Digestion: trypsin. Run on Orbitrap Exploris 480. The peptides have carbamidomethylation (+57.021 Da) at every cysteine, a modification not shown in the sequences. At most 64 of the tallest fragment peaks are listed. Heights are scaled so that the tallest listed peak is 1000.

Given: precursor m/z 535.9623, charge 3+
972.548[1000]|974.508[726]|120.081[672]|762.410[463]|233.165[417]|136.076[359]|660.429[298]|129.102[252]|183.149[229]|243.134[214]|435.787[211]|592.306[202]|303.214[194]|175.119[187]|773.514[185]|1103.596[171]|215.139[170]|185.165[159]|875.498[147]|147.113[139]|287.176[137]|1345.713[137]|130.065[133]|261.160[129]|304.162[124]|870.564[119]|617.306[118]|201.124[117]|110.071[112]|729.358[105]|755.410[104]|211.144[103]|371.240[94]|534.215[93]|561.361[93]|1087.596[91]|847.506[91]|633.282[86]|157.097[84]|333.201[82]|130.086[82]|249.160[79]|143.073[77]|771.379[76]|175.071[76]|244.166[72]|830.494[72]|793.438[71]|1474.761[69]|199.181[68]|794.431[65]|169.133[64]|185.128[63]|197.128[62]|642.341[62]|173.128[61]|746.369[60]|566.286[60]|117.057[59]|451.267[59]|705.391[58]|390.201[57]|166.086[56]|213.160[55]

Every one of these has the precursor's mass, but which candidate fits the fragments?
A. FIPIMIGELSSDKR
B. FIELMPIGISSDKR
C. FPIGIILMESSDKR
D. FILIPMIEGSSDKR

The answer is B. Looking at matched b and y ions, we get 6 for A, 11 for B, 3 for C and 5 for D.

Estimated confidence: high, 99%
Fragment matches:
972.548: y9
120.081: imm. F
762.410: y7
233.165: a2
592.306: y5
303.214: y2
175.119: y1
1103.596: y10
875.498: y8
1345.713: y12
261.160: b2
705.391: y6
390.201: b3